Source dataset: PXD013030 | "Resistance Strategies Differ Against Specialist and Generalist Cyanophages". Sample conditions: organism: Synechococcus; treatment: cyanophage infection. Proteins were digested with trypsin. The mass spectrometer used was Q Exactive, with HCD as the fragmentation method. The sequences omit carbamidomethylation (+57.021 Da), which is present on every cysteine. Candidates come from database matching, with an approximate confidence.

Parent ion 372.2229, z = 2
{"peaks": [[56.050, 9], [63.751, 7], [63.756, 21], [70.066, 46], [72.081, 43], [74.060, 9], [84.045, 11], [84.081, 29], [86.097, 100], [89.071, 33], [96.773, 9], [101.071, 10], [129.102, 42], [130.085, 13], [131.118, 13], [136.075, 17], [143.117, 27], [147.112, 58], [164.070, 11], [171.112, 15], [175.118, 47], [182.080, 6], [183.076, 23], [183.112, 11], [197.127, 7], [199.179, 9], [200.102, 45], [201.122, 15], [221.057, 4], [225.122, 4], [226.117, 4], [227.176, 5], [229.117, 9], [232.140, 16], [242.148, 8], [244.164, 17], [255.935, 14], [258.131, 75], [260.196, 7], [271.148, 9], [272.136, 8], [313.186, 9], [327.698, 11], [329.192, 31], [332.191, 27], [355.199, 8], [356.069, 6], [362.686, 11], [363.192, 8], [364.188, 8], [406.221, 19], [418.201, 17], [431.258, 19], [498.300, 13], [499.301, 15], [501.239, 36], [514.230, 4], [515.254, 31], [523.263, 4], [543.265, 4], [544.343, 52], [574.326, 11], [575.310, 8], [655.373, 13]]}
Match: AQLVGQK
ID confidence: good
Modified residues: none
Precursor mass error: -3.3 ppm
Cleavages seen: 4 of 6
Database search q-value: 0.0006
Observed mass: 742.431 Da
Order not shown by the fragments: A1-Q2, G5-Q6
Annotation:
72.081 Imm-V
84.045 Imm-Q-NH3
84.081 Imm-K-NH3
86.097 Imm-L/I
101.071 Imm-Q
129.102 y1-H2O
130.085 y1-NH3
147.112 y1
183.076 b2-NH3
200.102 b2
313.186 b3
332.191 y3
431.258 y4
544.343 y5
655.373 y6-NH3